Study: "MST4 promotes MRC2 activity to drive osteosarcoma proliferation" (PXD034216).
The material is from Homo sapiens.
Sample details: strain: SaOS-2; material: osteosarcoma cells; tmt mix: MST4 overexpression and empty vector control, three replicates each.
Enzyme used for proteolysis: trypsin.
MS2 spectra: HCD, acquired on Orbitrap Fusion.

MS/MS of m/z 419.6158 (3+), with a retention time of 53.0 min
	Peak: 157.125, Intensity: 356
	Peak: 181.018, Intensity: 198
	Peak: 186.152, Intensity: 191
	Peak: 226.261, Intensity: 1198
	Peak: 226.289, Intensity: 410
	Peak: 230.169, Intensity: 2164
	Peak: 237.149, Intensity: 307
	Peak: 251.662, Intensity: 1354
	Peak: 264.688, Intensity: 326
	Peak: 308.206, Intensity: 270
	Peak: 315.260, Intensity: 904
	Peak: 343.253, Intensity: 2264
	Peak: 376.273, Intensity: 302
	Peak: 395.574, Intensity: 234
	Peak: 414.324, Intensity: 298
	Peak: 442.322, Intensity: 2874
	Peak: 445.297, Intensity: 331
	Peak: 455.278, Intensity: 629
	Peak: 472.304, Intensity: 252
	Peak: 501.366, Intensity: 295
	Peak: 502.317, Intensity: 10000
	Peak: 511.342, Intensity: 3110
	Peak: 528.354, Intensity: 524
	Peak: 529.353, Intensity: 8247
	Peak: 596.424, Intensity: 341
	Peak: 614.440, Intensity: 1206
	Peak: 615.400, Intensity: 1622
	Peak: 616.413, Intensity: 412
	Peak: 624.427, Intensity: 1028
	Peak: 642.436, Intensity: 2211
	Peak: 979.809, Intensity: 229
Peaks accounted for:
- y1 +K[TMT6plex], 376.273
- y2 +S[Dehydrated], 445.297
- y3 +G, 502.317
- y3(2+), 251.662
- y4 +I, 615.400
- y4(2+), 308.206
- b1 +[TMT6plex]-L, 343.253
- b2 +V, 442.322
- b3 +S, 529.353
- b4 +L, 642.436
- b3-H2O, 511.342
- b4-H2O, 624.427
- a1, 315.260
- a2, 414.324
- a4, 614.440
- whole tag, 230.169
Putative IDs:
1) [TMT6plex]-LVSLIGS[Dehydrated]K[TMT6plex] (prob. 0.90)
Formula: C53[13C]8H107N11[15N]2O14
Error: -1.1 ppm
Matched intensity: 87%
Bond coverage: 7 of 7
From protein: Proteasome subunit alpha type-1 (PSMA1, P25786)
Taxon: Homo sapiens
Residues whose order the peaks leave open: none